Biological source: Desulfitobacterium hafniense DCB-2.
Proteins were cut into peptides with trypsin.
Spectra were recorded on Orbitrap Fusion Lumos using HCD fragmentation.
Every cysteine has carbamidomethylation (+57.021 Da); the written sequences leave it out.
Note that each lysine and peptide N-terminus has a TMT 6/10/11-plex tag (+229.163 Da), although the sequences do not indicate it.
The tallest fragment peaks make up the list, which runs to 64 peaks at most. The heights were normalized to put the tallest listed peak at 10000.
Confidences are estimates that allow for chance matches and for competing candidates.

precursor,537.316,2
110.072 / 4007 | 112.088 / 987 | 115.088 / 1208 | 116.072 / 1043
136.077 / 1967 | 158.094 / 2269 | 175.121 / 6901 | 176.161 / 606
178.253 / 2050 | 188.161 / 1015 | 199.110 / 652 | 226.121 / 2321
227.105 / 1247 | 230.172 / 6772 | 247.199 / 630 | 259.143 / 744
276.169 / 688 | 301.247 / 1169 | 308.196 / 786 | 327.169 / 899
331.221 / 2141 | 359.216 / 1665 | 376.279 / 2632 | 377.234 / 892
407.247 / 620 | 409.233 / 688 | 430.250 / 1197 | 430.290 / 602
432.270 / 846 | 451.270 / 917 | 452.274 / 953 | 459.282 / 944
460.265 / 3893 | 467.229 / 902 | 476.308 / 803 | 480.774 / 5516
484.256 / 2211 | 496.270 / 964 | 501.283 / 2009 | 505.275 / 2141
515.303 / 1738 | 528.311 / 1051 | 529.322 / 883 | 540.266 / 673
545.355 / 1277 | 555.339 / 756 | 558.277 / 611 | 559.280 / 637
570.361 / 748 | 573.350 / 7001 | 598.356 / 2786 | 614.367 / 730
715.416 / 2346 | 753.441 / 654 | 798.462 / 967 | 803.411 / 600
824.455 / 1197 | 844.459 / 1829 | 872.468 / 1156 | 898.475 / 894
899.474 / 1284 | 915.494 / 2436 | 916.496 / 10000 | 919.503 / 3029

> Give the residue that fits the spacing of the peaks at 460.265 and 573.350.
The gap amounts to 113.085; the matching residue is leucine or isoleucine (L/I) at residue mass 113.084.

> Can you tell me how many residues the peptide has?
The peptide has 7 residues.

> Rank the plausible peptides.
{"ETLPQTR": "98%"}

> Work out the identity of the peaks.
y1 +R	175.121
y2 +T	276.169
y4 +PQ	501.283
y5 +L	614.367
y6 +T	715.416
b1 +E	359.216
b2 +T	460.265
b3 +L	573.350
b5 +PQ	798.462
y1-NH3	158.094
y2-NH3	259.143
y4-NH3	484.256
b3-H2O	555.339
a1	331.221
a2	432.270
a3	545.355
prec-H2O^2	528.311
PQT internal	327.169
R-NH3 immonium	112.088
cleaved tag	230.172

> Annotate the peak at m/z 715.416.
The ion y6 gives the peak at m/z 715.416; it corresponds to the last 6 residues (TLPQTR), charge 1+.